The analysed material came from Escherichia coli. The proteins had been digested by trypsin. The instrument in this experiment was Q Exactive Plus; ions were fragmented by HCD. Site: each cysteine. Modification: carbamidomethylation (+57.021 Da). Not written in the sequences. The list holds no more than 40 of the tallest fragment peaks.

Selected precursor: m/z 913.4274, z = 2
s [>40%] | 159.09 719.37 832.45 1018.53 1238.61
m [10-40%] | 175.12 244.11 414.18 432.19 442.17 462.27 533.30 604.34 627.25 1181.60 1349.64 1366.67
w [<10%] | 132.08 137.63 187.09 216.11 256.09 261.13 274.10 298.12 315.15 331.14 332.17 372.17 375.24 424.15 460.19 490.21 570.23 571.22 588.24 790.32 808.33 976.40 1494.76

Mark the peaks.
159.09 [imm(W)], 175.12 [y1], 216.11 [int GW-CO], 244.11 [int GW], 256.09 [b3-H2O], 274.10 [b3], 315.15 [int WQ], 331.14 [int SGW], 372.17 [int GWQ], 375.24 [y3], 432.19 [a4], 442.17 [b4-H2O], 460.19 [b4], 462.27 [y4], 533.30 [y5], 570.23 [b5-H2O], 571.22 [b5-NH3], 588.24 [b5], 604.34 [y6], 627.25 [b6-H2O], 719.37 [y7], 790.32 [b7-H2O], 808.33 [b7], 832.45 [y8], 976.40 [b8-H2O], 1018.53 [y9], 1181.60 [y10], 1238.61 [y11], 1349.64 [y12-NH3], 1366.67 [y12]

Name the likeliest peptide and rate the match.
1. ESGWQGYWIDAASSLR (high)

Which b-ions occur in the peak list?
b3, b4, b5 and b7.